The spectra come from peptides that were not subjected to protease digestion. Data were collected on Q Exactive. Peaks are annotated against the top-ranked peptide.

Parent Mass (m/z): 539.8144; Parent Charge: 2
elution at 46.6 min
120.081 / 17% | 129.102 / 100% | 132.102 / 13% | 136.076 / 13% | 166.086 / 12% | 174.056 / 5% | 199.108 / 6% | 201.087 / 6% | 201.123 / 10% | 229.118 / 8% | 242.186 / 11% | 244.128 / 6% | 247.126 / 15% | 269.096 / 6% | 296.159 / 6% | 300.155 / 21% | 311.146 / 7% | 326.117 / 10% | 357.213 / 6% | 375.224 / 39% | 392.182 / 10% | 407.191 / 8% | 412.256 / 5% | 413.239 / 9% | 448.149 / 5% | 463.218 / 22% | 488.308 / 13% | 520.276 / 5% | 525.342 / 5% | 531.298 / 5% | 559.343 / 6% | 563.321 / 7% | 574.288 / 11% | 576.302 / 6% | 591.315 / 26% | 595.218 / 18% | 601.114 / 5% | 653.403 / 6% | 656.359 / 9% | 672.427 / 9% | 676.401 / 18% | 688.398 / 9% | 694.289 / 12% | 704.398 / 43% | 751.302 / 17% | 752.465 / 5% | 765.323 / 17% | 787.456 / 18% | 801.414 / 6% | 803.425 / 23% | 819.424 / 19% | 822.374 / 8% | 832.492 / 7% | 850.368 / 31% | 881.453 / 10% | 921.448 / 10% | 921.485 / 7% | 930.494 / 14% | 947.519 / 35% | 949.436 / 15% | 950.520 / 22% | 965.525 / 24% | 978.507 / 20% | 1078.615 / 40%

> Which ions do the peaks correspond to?
y1 +L at 132.102; y2 +D at 247.126; y3 +K at 375.224; y4 +I at 488.308; y5 +A at 559.343; y6 +L at 672.427; y7 +D at 787.456; y8 +Y at 950.520; b3 +KYD at 407.191; b4 +L at 520.276; b5 +A at 591.315; b5 2+ at 296.159; b6 +I at 704.398; b7 +K at 832.492; b8 +D at 947.519; y2-H2O at 229.118; y3-H2O at 357.213; b5-NH3 at 574.288; b8-NH3 at 930.494; a5 at 563.321; a6 at 676.401; p-NH3 2+ at 531.298; p at 1078.615; internal DLA at 300.155; internal YDL at 392.182; internal DLAI at 413.239; internal YDLA at 463.218; imm(Y) at 136.076

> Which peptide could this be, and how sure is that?
KYDLAIKDL (near certain, 99%)

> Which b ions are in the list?
b3, b4, b5, b6, b7 and b8.

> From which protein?
Neutrophil cytosol factor 2 (NCF2, P19878), residues 86 to 94.

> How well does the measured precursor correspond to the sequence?
The expected m/z is 539.8108, making the error +6.7 ppm.

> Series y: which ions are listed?
y1, y2, y3, y4, y5, y6, y7 and y8.